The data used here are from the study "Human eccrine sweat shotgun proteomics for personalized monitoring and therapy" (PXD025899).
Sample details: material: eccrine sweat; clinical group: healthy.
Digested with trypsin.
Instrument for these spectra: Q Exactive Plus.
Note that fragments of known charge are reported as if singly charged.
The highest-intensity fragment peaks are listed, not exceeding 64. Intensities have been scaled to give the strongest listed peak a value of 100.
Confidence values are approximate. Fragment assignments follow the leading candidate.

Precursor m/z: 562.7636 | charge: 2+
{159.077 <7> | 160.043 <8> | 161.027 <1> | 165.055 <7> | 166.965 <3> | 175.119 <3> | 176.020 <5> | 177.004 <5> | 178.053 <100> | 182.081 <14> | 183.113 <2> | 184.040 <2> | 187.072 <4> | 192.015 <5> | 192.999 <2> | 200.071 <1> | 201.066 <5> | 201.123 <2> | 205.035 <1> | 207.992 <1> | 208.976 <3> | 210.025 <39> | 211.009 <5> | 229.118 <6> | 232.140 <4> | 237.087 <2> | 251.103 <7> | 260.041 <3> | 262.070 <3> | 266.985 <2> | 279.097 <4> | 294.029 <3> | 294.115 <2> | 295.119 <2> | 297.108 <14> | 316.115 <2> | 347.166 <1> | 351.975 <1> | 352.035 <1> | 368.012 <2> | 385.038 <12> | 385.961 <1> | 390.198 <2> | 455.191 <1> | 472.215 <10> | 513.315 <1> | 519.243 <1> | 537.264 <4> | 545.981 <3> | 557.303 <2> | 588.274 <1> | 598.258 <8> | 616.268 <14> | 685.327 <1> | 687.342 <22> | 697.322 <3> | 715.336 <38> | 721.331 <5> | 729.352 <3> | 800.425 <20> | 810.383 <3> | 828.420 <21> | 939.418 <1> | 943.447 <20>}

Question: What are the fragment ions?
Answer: 182.08 y(1) +Y, 297.11 y(2) +D, 472.22 b(4), 616.27 b(6) +GS, 715.34 b(7) +V, 828.42 b(8) +I, 943.45 b(9) +D, 279.10 y(2)-18, 455.19 b(4)-17, 598.26 b(6)-18, 697.32 b(7)-18, 588.27 a(6), 687.34 a(7), 800.43 a(8), 316.12 int(AED)

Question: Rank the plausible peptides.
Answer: {"RAEDGSVIDY": "high, 99%"}

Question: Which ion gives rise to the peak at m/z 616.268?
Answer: The signal at m/z 616.268 is annotated b(6): the first 6 residues (RAEDGS), charge 1+.